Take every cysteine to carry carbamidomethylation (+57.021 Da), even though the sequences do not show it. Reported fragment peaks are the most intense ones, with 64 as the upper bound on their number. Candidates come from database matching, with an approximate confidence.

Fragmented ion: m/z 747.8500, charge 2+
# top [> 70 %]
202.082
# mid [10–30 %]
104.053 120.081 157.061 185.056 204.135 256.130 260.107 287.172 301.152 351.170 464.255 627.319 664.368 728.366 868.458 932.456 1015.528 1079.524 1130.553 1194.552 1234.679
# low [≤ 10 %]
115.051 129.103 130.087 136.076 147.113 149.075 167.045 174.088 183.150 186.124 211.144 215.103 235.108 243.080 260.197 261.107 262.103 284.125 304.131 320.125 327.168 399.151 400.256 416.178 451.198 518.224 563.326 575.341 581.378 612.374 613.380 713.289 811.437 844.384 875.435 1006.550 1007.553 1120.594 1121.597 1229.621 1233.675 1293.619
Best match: SNVDFGFTYLM[+15.9949]GK
Estimated confidence: 99%
PTMs: oxidation on M11; Calculated monoisotopic mass: 1493.6861 Da; Explained intensity: 73%; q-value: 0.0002; Protein match: Long-chain fatty acid transport protein (VC_1043, Q9KT62); Residues: 384-396; Organism: Vibrio cholerae; Order not shown by the fragments: S1-N2
What each peak is: 147.113 y1; 204.135 y2; 351.170 y3; 464.255 y4; 627.319 y5; 728.366 y6; 875.435 y7; 932.456 y8; 1079.524 y9; 1194.552 y10; 1293.619 y11; 202.082 b2; 301.152 b3; 416.178 b4; 129.103 y1-H2O; 130.087 y1-NH3; 186.124 y2-H2O; 287.172 y3-CH4SO; 400.256 y4-CH4SO; 664.368 y6-CH4SO; 811.437 y7-CH4SO; 868.458 y8-CH4SO; 1015.528 y9-CH4SO; 1130.553 y10-CH4SO; 1229.621 y11-CH4SO; 185.056 b2-NH3; 284.125 b3-NH3; 399.151 b4-NH3; 174.088 a2; 215.103 int(VD); 320.125 int(DFG); 104.053 Imm-M; 120.081 Imm-F; 136.076 Imm-Y

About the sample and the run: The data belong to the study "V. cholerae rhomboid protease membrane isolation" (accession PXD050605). The specimen is from Vibrio cholerae O1 biovar El Tor str. N16961. Membrane fractions of Vibrio cholerae wild type, a glpG deletion mutant and an rssP insertion mutant were compared by label-free proteomics. The aim was to find proteins that need the rhomboid proteases GlpG or RssP for membrane localization. Sample details: strain: N16961; material: membrane fraction; fraction: gel band 10. Peptides were produced with trypsin as the protease. The instrument was Orbitrap Fusion Lumos.